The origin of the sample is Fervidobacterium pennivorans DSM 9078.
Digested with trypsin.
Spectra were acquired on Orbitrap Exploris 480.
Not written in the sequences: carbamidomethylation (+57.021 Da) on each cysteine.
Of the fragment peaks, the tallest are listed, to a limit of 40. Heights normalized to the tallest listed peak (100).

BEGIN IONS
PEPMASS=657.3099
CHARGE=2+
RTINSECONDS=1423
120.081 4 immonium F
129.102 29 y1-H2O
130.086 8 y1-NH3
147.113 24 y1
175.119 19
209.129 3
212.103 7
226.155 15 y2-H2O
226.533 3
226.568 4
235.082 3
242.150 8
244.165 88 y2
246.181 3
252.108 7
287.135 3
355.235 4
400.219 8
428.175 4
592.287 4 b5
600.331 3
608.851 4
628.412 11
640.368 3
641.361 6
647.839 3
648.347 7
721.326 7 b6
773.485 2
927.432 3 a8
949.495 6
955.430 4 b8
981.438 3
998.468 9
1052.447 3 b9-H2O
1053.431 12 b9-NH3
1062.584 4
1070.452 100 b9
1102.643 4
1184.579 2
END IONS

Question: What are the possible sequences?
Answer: RGYTNEFSDPK
Confidence: confident

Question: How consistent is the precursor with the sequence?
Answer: With a calculated m/z of 657.3097, the error comes to +0.4 ppm.

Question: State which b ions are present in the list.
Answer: b5, b6, b8 and b9.

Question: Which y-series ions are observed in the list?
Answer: y1 and y2.

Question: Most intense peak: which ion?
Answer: m/z 1070.452 is due to b9, that is, the first 9 residues (RGYTNEFSD), charge 1+.